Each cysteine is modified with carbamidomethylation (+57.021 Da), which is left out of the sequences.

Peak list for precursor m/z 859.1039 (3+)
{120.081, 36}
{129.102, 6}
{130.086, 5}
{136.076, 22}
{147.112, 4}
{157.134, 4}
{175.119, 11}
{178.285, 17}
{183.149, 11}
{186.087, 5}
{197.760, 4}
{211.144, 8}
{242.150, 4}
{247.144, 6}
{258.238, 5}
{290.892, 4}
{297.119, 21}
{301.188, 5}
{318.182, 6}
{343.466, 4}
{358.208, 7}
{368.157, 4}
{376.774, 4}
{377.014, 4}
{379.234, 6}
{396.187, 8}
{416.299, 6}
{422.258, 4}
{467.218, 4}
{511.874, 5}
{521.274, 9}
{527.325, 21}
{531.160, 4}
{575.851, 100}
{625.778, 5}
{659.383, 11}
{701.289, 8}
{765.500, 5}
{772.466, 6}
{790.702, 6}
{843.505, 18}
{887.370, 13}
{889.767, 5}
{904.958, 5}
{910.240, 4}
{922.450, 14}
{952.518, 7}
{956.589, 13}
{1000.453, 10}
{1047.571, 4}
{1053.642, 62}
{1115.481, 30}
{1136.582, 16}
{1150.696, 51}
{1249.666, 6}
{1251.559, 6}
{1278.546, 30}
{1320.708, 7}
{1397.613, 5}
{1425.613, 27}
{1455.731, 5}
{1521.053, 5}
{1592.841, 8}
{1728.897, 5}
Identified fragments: imm(F) (120.081) | imm(Y) (136.076) | y1 (175.119) | PL-CO internal (183.149) | PL internal (211.144) | IQ internal (242.150) | PPLA internal (379.234) | y3 (416.299) | y7++ (422.258) | y9++ (527.325) | y10++ (575.851) | y5 (659.383) | b6 (701.289) | y6 (772.466) | y7 (843.505) | b7 (887.370) | y8 (956.589) | b8 (1000.453) | y9 (1053.642) | b9 (1115.481) | y10 (1150.696) | b10 (1278.546) | a11 (1397.613) | b11 (1425.613)
Top candidate: FSEAEHWLDYFPPLAIQDLKR [99%]
Calculated monoisotopic mass: 2574.2907 Da | Precursor mass error: -0.3 ppm | Share of listed intensity explained: 67% | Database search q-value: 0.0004 | Taxon: Homo sapiens | Neutral mass: 2574.290 Da

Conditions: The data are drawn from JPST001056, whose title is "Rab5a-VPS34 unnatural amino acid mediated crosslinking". The sample under study is from Homo sapiens. The sample: material: SDS-PAGE gel band of crosslinked product (~126 kDa); treatment: crosslinking with Rab5a(Q79L)-GTP carrying BrCO6K at position 84; crosslinking partner: VPS34 complex II. Enzymatic digestion was performed using trypsin. Spectra were acquired on Orbitrap Fusion Lumos.